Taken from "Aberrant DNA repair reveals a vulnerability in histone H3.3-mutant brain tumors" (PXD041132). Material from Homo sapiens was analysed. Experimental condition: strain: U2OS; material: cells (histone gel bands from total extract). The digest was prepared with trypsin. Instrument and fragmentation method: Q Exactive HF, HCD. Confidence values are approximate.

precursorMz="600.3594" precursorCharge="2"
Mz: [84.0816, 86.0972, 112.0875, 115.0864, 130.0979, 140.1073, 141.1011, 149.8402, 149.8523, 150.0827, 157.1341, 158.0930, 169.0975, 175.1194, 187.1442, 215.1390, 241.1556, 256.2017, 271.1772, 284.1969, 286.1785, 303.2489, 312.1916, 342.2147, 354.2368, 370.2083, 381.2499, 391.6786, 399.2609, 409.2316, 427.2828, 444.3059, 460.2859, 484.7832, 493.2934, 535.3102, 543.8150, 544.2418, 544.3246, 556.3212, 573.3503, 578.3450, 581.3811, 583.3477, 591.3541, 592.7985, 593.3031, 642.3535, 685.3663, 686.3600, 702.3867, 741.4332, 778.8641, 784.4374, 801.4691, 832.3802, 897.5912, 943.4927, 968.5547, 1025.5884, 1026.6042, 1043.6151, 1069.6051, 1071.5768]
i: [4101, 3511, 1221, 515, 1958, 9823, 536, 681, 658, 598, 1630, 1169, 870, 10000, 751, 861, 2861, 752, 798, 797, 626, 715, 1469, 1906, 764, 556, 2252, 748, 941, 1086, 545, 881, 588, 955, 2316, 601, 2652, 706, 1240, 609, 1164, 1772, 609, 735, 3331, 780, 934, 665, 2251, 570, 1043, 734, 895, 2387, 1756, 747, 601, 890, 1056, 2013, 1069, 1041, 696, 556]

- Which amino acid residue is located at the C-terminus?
  R, arginine.

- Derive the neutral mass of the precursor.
  Result 1198.704 Da; calc: (m/z − 1.00728) × 2.

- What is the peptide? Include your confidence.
  LTK[Propionyl]VEELRR (90%)

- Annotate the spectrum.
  {"86.0972": "L/I immonium", "112.0875": "R-NH3 immonium", "158.0930": "y1-NH3+", "175.1194": "y1+", "187.1442": "a2+", "215.1390": "b2+", "241.1556": "b4-NH3++", "256.2017": "int(K[Propionyl]V-CO)", "284.1969": "int(K[Propionyl]V)", "286.1785": "int(TK[Propionyl])", "381.2499": "b3-H2O+", "399.2609": "b3+", "427.2828": "y3-NH3+", "444.3059": "y3+", "484.7832": "y7-NH3++", "493.2934": "y7++", "535.3102": "y8-NH3++", "543.8150": "y8++", "556.3212": "y4-NH3+", "573.3503": "y4+", "591.3541": "prec-H2O++", "685.3663": "y5-NH3+", "702.3867": "y5+", "784.4374": "y6-NH3+", "801.4691": "y6+", "968.5547": "y7-NH3+", "1025.5884": "b8+", "1069.6051": "y8-NH3+"}

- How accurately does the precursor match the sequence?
  Theory gives m/z 600.3590; the error is then +0.7 ppm.

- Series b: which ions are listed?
  b2, b3 and b8.